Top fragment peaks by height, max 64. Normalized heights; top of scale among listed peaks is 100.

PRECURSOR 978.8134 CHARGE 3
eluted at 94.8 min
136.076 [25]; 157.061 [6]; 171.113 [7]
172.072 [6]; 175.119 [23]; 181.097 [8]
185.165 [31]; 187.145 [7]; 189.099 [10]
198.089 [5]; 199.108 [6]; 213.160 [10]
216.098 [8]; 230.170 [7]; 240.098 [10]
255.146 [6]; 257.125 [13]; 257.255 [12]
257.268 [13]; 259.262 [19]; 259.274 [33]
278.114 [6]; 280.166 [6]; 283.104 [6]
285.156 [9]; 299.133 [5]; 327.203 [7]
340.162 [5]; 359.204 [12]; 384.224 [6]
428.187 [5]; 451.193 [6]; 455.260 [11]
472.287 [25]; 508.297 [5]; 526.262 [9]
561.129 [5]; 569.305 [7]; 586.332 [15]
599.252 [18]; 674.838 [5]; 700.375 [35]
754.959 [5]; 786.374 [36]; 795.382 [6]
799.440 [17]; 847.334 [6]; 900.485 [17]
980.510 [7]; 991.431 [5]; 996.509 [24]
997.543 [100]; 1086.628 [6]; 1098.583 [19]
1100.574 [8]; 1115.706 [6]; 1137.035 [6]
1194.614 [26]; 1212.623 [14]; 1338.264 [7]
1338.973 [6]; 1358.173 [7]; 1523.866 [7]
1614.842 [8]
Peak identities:
ion	m/z
y(1)	175.119
y(4)	472.287
y(5)	586.332
y(6)	700.375
y(7)	799.440
y(8)	900.485
y(9)	997.543
y(10)	1098.583
y(11)	1212.623
b(2)	213.160
b(3)	327.203
b(4)	384.224
y(4)-17	455.260
y(5)-17	569.305
y(5)-17^2	285.156
y(9)-17	980.510
y(11)-18	1194.614
a(2)	185.165
int(TP-28)	171.113
int(NG)	172.072
int(TP-18)	181.097
int(NT-18)	198.089
int(TP)	199.108
int(NT)	216.098
int(QQ)	257.125
int(NY)	278.114
int(NPS)	299.133
int(NGQQ)	428.187
int(PTVNN)	526.262
Y immonium	136.076
Putative peptide: VINGQQQTIDSSSSNYNTPTVNNPSLR [90%]
Precursor error: +2.3 ppm; Matched intensity: 59%; Bonds covered: 12 of 26; Protein match: Hemicentin (MGAL_10B047027, A0A8B6FU41); Protein positions: 877-903; Precursor neutral mass: 2933.418 Da; Order not shown by the fragments: V1-I2, Q5-Y16, P24-L26

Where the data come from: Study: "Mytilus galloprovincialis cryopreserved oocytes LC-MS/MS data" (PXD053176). Source organism: Mytilus galloprovincialis. Experimental condition: material: oocytes; multiplexed conditions: seawater control, DMSO 1.5 M, ethylene glycol 1.5 M, each cryoprotectant with flash freezing or monitored slow freezing; fraction: 2. The proteins underwent trypsin digestion. Spectra from LTQ Orbitrap Elite.